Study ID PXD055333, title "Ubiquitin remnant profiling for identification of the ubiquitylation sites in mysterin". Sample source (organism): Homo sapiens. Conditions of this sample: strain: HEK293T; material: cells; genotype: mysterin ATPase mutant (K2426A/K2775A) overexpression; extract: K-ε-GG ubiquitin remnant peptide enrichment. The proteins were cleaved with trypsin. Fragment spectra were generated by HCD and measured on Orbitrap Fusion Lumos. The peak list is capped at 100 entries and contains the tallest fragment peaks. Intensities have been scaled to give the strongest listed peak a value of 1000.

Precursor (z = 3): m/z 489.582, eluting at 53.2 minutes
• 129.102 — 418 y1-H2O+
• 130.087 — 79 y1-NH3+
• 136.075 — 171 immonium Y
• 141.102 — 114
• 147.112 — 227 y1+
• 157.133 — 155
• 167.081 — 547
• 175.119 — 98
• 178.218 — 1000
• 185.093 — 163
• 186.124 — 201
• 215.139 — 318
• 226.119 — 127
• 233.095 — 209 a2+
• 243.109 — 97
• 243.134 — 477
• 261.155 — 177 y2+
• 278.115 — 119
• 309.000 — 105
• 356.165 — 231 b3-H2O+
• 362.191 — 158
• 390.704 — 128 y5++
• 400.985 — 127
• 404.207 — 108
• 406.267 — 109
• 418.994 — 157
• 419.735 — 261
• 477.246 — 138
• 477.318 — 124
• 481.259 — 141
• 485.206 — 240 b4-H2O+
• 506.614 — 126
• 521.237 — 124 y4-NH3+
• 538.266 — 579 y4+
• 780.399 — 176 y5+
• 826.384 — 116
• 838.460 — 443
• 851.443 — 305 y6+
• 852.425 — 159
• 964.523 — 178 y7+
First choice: EMLELAK[+114.0429]NYNK, secure, 99%
PTMs: a diglycine remnant of ubiquitin on K7
Elemental formula: C63H103N17O21S
Explained intensity: 36%
Cleavages seen: 6 of 10
Protein: 26S proteasome non-ATPase regulatory subunit 14 (PSMD14, O00487)
Location: 247-257
Organism: Homo sapiens
Precursor neutral mass: 1465.724 Da
Order not fixed by the main ion series: E1-E4, N8-Y9